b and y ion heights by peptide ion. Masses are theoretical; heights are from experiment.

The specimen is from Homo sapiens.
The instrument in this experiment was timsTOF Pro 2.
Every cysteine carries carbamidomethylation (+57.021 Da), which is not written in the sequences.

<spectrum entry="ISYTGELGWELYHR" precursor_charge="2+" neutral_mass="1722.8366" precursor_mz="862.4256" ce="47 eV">
<mz_values>465.2344 475.2412 588.3253 651.2985 717.3679 821.4040 903.4471 960.4686 1007.4833 1073.5527 1136.5259 1202.5953 1259.6167 1360.6644 1523.7278 1610.7598</mz_values>
<intensity_values>0.81 0.72 0.88 0.09 0.76 1.00 0.13 0.59 0.52 0.39 0.28 0.71 0.73 0.72 0.58 0.71</intensity_values>
<annotation>"b(4)" "y(3)" "y(4)" "b(6)" "y(5)" "b(8)" "y(6)" "y(7)" "b(9)" "y(8)" "b(10)" "y(9)" "y(10)" "y(11)" "y(12)" "y(13)"</annotation>
</spectrum>

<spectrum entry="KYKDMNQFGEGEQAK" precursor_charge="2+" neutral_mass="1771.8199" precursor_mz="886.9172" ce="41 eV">
<mz_values>346.2085 718.3366 780.3709 865.4050 1055.4979 1112.5193 1238.5470 1427.6260</mz_values>
<intensity_values>0.42 0.91 0.48 0.47 0.51 0.51 1.00 0.55</intensity_values>
<annotation>"y(3)" "y(7)" "b(6)" "y(8)" "b(8)" "b(9)" "y(11)" "b(12)"</annotation>
</spectrum>

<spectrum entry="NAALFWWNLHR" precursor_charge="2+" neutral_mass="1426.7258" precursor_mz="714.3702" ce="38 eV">
<mz_values>370.2085 539.3049 703.3562 725.3842 911.4635 1058.5319 1171.6160 1242.6531</mz_values>
<intensity_values>0.27 1.00 0.69 0.76 0.42 0.86 0.76 0.76</intensity_values>
<annotation>"b(4)" "y(4)" "b(6)" "y(5)" "y(6)" "y(7)" "y(8)" "y(9)"</annotation>
</spectrum>

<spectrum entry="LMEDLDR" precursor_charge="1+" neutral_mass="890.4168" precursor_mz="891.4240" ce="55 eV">
<mz_values>245.1318 290.1459 374.1744 403.2299 518.2569 647.2995</mz_values>
<intensity_values>0.59 0.44 0.40 1.00 0.61 0.36</intensity_values>
<annotation>"b(2)" "y(2)" "b(3)" "y(3)" "y(4)" "y(5)"</annotation>
</spectrum>

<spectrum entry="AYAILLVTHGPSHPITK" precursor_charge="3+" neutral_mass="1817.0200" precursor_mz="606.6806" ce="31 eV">
<mz_values>235.1077 306.1448 419.2289 458.2973 487.2643 537.7881 587.3224 595.3562 643.8644 645.3970 700.4064 756.9485 779.4410 792.4670 836.4625 836.4645 873.9987 973.5214 1074.5691 1173.6375 1286.7216</mz_values>
<intensity_values>0.29 0.39 0.15 0.32 0.53 0.38 0.51 0.57 0.95 0.15 1.00 0.78 0.41 0.94 0.23 0.40 0.61 0.21 0.24 0.16 0.30</intensity_values>
<annotation>"b(2)" "b(3)" "b(4)" "y(4)" "y(9)(2+)" "y(10)(2+)" "y(11)(2+)" "y(5)" "y(12)(2+)" "b(6)" "y(13)(2+)" "y(14)(2+)" "y(7)" "y(15)(2+)" "y(8)" "b(16)(2+)" "y(16)(2+)" "y(9)" "y(10)" "y(11)" "y(12)"</annotation>
</spectrum>

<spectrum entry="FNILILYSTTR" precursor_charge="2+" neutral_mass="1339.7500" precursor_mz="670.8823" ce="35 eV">
<mz_values>262.1186 375.2027 377.2143 464.2463 488.2867 601.3708 627.3097 714.4549 740.3937 853.4778 966.5619 1079.6459 1193.6888</mz_values>
<intensity_values>0.31 0.81 0.25 0.24 0.18 0.04 0.22 0.20 0.87 1.00 0.89 0.23 0.07</intensity_values>
<annotation>"b(2)" "b(3)" "y(3)" "y(4)" "b(4)" "b(5)" "y(5)" "b(6)" "y(6)" "y(7)" "y(8)" "y(9)" "y(10)"</annotation>
</spectrum>

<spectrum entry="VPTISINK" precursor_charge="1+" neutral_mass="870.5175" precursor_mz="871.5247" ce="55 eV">
<mz_values>261.1557 298.1761 374.2398 411.2602 461.2718 498.2922 574.3559 611.3763 675.4036 725.4192 772.4564</mz_values>
<intensity_values>0.54 0.54 0.42 0.75 1.00 0.50 0.59 0.76 0.45 0.38 0.24</intensity_values>
<annotation>"y(2)" "b(3)" "y(3)" "b(4)" "y(4)" "b(5)" "y(5)" "b(6)" "y(6)" "b(7)" "y(7)"</annotation>
</spectrum>

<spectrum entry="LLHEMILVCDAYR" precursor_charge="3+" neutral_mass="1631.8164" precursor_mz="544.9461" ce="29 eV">
<mz_values>493.2769 684.2770 737.4014 783.3454 850.4855 896.4294</mz_values>
<intensity_values>0.51 0.59 0.57 0.36 1.00 0.44</intensity_values>
<annotation>"b(4)" "y(5)" "b(6)" "y(6)" "b(7)" "y(7)"</annotation>
</spectrum>